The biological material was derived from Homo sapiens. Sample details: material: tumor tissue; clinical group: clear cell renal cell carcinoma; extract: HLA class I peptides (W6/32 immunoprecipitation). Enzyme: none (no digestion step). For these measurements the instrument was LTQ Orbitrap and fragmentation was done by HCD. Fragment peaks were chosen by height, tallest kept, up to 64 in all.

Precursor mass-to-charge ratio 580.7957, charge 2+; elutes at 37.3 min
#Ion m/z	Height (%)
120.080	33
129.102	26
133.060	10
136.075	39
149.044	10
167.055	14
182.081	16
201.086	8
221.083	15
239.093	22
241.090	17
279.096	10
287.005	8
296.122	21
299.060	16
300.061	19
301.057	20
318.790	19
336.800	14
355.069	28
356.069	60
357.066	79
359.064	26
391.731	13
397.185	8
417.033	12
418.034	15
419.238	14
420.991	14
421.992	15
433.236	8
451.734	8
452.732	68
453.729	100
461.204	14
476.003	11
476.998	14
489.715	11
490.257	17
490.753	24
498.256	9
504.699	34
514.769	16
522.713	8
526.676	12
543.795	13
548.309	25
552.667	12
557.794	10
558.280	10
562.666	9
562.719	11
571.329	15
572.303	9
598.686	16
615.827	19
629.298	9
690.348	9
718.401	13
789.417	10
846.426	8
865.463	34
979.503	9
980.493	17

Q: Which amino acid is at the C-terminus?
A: The residue is tyrosine (Y).

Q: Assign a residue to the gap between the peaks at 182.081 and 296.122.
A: A difference of 114.041 is observed; it matches asparagine (N), residue mass 114.043.

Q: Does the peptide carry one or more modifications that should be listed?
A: The answer is no.

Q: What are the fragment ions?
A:
182.08 y1
296.12 y2
571.33 b5
718.40 b6
865.46 b7
433.24 b7(2+)
979.50 b8
490.26 b8(2+)
279.10 y2-17
120.08 immonium F
136.08 immonium Y

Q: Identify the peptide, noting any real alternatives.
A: KRSAQFFNY, good, 95%

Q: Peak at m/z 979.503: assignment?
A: m/z 979.503 = b8; the first 8 residues (KRSAQFFN), charge 1+.